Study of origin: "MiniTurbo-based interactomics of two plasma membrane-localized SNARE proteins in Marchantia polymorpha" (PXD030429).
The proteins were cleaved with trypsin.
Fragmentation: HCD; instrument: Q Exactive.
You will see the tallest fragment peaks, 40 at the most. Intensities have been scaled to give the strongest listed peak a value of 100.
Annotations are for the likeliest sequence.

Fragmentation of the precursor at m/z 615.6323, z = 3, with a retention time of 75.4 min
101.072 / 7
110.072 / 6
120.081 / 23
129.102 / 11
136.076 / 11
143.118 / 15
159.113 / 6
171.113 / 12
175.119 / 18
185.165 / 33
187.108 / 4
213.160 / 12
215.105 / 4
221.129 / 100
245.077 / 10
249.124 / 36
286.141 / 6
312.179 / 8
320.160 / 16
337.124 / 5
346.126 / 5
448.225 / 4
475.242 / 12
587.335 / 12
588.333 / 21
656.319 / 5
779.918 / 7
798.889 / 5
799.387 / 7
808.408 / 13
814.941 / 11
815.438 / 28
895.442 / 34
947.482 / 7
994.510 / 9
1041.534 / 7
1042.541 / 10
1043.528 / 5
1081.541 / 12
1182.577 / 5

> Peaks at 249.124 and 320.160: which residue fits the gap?
Spacing 71.036 -> alanine (A), residue mass 71.037.

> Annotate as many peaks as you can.
mz,ion
175.119,y1+
312.179,y2+
475.242,y3+
588.333,y4+
808.408,y6+
895.442,y7+
448.225,y7++
994.510,y8+
1081.541,y9+
1182.577,y10+
656.319,y11++
798.889,y14++
249.124,b2+
320.160,b3+
221.129,a2+
143.118,int AV-CO
159.113,int SV-CO
171.113,int AV
187.108,int SV
215.105,int VD
245.077,int DE
286.141,int AVD
346.126,int DET
110.072,imm. H
120.081,imm. F
136.076,imm. Y
799.387,y14++ isotope

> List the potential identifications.
TFAVDETSVSGYIYHR
Confidence in the match: 0.99

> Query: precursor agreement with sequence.
m/z (calc) = 615.6320; error = +0.5 ppm.